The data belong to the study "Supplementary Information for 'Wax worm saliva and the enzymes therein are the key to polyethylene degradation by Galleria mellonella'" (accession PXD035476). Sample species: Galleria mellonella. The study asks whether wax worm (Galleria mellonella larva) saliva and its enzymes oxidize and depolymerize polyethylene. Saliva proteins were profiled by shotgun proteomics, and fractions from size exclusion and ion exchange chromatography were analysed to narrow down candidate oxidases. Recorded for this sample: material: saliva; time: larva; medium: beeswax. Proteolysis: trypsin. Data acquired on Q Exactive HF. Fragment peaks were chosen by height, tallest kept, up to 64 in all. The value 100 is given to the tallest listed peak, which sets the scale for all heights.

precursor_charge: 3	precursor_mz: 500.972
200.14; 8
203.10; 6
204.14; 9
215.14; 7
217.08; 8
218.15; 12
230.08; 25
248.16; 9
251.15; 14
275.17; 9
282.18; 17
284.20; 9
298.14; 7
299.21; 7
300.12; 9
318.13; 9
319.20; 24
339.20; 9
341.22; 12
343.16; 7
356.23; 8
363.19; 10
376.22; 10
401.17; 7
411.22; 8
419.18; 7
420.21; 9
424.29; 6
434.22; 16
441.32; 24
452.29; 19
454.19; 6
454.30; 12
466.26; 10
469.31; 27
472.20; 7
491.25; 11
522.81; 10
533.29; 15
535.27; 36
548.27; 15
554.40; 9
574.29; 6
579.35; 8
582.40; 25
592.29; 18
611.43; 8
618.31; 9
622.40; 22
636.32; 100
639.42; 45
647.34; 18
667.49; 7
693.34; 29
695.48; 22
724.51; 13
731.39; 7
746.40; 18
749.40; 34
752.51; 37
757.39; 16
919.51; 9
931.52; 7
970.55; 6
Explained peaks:
  218.15 y2
  319.20 y3
  434.22 y4
  535.27 y5
  636.32 y6
  749.40 y7
  919.51 y9
  299.21 b2
  356.23 b3
  469.31 b4
  582.40 b5
  639.42 b6
  752.51 b7
  200.14 y2-H2O
  618.31 y6-H2O
  731.39 y7-H2O
  282.18 b2-NH3
  339.20 b3-NH3
  452.29 b4-NH3
  622.40 b6-NH3
  424.29 b8-H2O(2+)
  441.32 a4
  554.40 a5
  611.43 a6
  724.51 a7
  203.10 int TT
  215.14 int IT
  217.08 int TD
  284.20 int IGI
  300.12 int TTD-H2O
  318.13 int TTD
  341.22 int GIIG
  419.18 int TTDT
Putative peptide: [Carbamidomethyl]-KIGIIGLITTDTAK (confidence 0.55); else K[Carbamidomethyl]IGIIGLITTDTAK (confidence 0.20); else another sequence or form (confidence 0.25)
The peaks do not settle the modification site.
Neutral mass: 1499.894 Da